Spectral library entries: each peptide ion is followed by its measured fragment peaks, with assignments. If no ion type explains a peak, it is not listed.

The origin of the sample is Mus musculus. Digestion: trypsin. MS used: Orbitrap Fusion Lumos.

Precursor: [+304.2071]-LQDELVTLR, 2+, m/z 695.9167
158.093 119 y1-NH3
175.120 750 y1
187.144 129 int(TL-CO)
215.140 94 int(TL)
271.178 105 y2-NH3
288.204 119 y2
305.216 194 tag ion
372.225 117 y3-NH3
373.137 149 int(QDE)
389.253 132 y3
390.305 126 a1
418.300 260 b1
486.218 111 int(QDEL)
546.362 107 b2
601.406 377 y5
661.388 291 b3
730.450 999 y6
790.431 586 b4
845.476 149 y7
903.512 338 b5
973.537 165 y8
1002.591 115 b6
1086.614 119 b7-NH3
Reliability: 99%